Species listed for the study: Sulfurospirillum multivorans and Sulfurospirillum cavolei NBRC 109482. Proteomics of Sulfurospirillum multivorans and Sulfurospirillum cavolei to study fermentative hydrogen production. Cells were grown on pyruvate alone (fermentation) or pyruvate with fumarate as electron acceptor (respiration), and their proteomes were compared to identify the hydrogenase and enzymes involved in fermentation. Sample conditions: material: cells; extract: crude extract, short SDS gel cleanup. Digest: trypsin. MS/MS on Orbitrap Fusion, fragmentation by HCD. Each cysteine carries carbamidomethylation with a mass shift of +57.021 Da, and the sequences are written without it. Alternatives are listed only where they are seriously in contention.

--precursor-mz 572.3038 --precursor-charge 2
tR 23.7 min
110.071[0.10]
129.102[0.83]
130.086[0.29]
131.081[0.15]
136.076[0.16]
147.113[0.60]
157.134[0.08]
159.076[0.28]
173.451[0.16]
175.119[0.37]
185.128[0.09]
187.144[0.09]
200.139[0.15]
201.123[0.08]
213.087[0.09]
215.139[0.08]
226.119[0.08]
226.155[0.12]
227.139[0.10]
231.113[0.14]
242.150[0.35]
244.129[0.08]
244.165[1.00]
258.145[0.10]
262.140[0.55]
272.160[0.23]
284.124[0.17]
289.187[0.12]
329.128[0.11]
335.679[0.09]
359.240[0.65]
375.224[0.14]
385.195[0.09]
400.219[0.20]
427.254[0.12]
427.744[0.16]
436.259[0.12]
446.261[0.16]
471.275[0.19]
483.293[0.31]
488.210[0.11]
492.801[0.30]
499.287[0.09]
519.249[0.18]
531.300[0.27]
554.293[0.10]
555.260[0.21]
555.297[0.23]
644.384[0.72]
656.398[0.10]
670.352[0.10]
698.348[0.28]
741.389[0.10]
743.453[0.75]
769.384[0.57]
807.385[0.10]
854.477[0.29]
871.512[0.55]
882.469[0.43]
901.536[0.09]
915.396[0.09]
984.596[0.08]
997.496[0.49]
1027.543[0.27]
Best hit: SDREPIALDK (prob. 0.99)
PTMs: none | Theoretical neutral mass: 1142.5932 Da | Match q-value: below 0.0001 | From protein: Glutamate synthase [NADPH] large chain (gltB, A0AA86DZ09) | Residues: 843-852 | Precursor neutral mass: 1142.593 Da | Stretches of unproven order: S1-D2, R3-E4, P5-I6
Assigned peaks:
y1+: 147.11
y2+: 262.14
y3+: 375.22
y4+: 446.26
y6+: 656.40
y8++: 471.28
b4+: 488.21
b6+: 698.35
b7+: 769.38
b7++: 385.20
b8+: 882.47
b9+: 997.50
y1-H2O+: 129.10
y1-NH3+: 130.09
y2-H2O+: 244.13
a6+: 670.35
a7+: 741.39
a8+: 854.48
Likely interfering peptide: SALQVINNRK [z=2] - b2+ 159.08, b3+ 272.16, b4+ 400.22, b5+ 499.29, y4+ 531.30, y5+ 644.38, y6+ 743.45, y7+ 871.51, y8+ 984.60